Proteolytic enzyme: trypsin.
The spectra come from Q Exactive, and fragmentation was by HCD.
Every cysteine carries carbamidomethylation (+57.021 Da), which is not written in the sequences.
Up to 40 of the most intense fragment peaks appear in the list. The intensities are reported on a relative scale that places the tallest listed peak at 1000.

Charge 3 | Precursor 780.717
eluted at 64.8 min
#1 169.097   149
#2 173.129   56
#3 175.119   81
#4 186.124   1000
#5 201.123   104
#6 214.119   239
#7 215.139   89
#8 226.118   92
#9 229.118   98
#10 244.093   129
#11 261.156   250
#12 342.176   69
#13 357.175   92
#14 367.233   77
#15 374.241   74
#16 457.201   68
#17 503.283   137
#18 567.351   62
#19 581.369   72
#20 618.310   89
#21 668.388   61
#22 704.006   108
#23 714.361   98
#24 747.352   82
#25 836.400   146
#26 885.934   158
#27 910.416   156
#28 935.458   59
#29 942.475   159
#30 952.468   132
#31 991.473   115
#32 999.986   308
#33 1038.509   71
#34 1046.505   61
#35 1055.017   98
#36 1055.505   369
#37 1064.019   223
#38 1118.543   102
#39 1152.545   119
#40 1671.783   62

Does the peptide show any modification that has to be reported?
No, nothing to report.

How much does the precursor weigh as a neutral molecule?
It is 2339.129 Da, since (m/z − 1.00728) × 3 gives that value.

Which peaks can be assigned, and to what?
y2 261.16
y3 374.24
y4 503.28
y5 618.31
y6 747.35
y7 910.42
y8 1038.51
y9 1152.55
y11 2+ 714.36
y13 1671.78
y13 2+ 836.40
y14 2+ 885.93
y15 2+ 942.48
y16 2+ 999.99
y17 2+ 1064.02
b2 214.12
b3 342.18
b4 457.20
y16-NH3 2+ 991.47
y17-H2O 2+ 1055.02
y17-NH3 2+ 1055.51
a2 186.12
int. DL-CO 201.12
int. DL 229.12
int. QD 244.09
int. QDL 357.18

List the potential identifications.
  NVQDLVEDFKNKYEDEINK 99%